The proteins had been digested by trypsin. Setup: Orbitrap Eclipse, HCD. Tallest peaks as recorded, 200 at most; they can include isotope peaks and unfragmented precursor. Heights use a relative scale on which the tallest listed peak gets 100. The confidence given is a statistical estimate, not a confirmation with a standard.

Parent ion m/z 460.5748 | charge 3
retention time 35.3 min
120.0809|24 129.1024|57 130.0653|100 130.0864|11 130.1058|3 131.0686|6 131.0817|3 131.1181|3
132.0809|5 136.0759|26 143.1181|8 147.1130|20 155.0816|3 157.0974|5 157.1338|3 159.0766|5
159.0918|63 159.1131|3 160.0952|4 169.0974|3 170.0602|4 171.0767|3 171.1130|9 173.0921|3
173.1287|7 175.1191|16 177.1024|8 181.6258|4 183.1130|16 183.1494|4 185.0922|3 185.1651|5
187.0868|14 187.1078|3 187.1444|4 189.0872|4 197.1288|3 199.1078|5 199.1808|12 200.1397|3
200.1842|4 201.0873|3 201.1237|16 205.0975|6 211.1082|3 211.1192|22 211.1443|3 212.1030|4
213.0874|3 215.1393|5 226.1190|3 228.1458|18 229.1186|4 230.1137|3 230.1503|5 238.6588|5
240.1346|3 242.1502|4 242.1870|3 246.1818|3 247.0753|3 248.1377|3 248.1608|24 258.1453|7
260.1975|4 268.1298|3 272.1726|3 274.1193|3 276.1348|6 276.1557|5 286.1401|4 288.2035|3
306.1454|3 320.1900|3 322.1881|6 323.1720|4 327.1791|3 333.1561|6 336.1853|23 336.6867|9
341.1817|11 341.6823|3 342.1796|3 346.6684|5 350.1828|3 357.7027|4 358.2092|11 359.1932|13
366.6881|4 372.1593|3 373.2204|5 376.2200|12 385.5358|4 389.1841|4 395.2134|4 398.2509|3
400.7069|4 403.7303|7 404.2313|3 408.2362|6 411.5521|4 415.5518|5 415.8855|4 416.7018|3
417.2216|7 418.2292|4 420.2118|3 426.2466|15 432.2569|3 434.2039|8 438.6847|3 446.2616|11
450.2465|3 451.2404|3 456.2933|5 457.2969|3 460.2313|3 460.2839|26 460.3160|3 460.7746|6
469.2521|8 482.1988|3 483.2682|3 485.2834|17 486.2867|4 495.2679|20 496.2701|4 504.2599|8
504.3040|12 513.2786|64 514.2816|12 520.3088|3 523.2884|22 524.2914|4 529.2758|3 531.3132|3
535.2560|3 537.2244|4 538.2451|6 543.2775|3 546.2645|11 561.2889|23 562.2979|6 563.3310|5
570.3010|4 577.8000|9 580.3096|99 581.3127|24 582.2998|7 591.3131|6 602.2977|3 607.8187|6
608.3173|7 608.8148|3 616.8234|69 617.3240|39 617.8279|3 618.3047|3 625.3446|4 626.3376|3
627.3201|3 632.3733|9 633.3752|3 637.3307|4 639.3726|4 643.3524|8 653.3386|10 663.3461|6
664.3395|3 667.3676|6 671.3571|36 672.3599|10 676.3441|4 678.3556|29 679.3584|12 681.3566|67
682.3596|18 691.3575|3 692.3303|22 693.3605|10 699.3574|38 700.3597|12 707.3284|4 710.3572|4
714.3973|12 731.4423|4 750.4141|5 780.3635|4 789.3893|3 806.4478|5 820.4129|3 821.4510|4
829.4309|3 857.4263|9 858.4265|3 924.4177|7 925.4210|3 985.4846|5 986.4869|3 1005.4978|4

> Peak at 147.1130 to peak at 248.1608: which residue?
Gap 101.0478: threonine (T), residue mass 101.0477.

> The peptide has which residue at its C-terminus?
Lysine (K)

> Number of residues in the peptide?
Peptide length = 12 residues.

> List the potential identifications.
ARPTSWTGFQTK [0.99]

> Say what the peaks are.
120.0809 imm F, 129.1024 y1-H2O, 130.0864 y1-NH3, 130.1058 y1-H2O isotope, 131.0817 internal TG-CO, 147.1130 y1, 159.0766 internal TG, 159.0918 imm W, 160.0952 imm W isotope, 171.0767 internal TS-H2O, 171.1130 internal PT-CO, 177.1024 internal GF-CO, 189.0872 internal TS, 199.1078 internal PT, 205.0975 internal GF, 211.1192 b2-NH3, 212.1030 internal QT-H2O, 228.1458 b2, 230.1137 internal QT, 230.1503 y2-H2O, 248.1377 b5-H2O++, 248.1608 y2, 268.1298 internal PTS-H2O, 274.1193 internal SW, 276.1348 internal FQ, 286.1401 internal PTS, 306.1454 internal TGF, 333.1561 internal GFQ, 341.1817 y6++, 341.6823 y6++ isotope, 350.1828 b6++, 358.2092 y3-H2O, 359.1932 y3-NH3, 376.2200 y3, 398.2509 a4, 400.7069 b7++, 408.2362 b4-H2O, 420.2118 b8-H2O++, 426.2466 b4, 434.2039 internal TGFQ, 485.2834 a5, 486.2867 a5 isotope, 495.2679 b5-H2O, 496.2701 b5-H2O isotope, 513.2786 b5, 514.2816 b5 isotope, 523.2884 y4, 524.2914 y4 isotope, 580.3096 y5, 581.3127 y5 isotope, 663.3461 y6-H2O, 681.3566 y6, 682.3596 y6 isotope, 699.3574 b6, 700.3597 b6 isotope, 829.4309 a8, 857.4263 b8, 858.4265 b8 isotope